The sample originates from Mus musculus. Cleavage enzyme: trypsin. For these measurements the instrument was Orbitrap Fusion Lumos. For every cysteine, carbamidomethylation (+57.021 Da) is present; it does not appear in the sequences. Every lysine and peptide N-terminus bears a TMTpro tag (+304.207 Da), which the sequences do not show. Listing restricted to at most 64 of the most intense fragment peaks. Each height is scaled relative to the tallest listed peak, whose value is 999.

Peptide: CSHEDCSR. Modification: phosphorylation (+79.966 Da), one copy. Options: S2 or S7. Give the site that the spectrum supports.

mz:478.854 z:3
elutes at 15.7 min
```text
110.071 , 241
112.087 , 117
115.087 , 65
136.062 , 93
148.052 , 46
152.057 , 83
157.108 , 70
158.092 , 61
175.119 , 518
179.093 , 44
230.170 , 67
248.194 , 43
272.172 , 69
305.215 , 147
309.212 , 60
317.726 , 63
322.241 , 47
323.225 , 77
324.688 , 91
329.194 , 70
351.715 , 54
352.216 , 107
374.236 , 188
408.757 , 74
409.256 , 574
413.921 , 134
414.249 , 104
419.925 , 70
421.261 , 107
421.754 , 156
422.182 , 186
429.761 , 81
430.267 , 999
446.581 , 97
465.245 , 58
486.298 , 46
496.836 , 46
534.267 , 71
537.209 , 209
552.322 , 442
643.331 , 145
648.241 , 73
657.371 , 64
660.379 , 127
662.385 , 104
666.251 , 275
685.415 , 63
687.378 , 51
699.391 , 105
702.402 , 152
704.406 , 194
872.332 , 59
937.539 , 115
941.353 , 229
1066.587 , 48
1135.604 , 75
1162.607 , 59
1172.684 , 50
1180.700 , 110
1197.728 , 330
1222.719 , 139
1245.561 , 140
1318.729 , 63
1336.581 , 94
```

S2 is the modified position, so the peptide reads CS[Phospho]HEDCSR. Agreement with y3+ at 422.182, y4+ at 537.209 and y5+ at 666.251 is found for S2 but not for S7.

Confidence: 99%
Peaks accounted for: imm H = 110.071; imm R-NH3 = 112.087; y1-H2O+ = 157.108; y1-NH3+ = 158.092; y1+ = 175.119; whole tag = 305.215; y3+ = 422.182; b1+ = 465.245; b2-H3PO4+ = 534.267; y4+ = 537.209; y5-H2O+ = 648.241; y5+ = 666.251; y7-H3PO4+ = 872.332